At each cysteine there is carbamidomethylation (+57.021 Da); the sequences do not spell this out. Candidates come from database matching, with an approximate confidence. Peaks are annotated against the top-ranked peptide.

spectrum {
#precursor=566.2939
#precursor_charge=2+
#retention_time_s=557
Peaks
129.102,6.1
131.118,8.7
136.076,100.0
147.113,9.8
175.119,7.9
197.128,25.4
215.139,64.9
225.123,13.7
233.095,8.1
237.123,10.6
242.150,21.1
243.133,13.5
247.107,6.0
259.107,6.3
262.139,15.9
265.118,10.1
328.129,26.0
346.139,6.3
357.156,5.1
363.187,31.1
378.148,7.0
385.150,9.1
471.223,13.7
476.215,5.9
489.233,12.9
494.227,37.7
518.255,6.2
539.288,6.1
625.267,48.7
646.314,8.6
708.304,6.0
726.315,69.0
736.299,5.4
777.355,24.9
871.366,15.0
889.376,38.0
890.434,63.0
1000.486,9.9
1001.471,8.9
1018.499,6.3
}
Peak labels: 175.119: y1 +R | 518.255: y4 +EVD | 646.314: y5 +Q | 777.355: y6 +M | 890.434: y7 +L | 1018.499: y8 +Q | 242.150: b2 +IQ | 1000.486: y8-H2O | 1001.471: y8-NH3 | 225.123: b2-NH3
What it could be:
  IQLMQEVDR (99%)
Chemical formula: C47H82N14O16S
Calculated monoisotopic mass: 1130.5754 Da
Share of listed intensity explained: 21%
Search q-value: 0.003
Measured neutral mass: 1130.573 Da
Likely interfering peptide: ELYTMMTDK [z=2] - 147.113: y1 | 243.133: b2 | 262.139: y2 | 363.187: y3 | 494.227: y4 | 625.267: y5 | 726.315: y6 | 889.376: y7

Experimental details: Protease for the digest: trypsin. Measured on Orbitrap Fusion Lumos.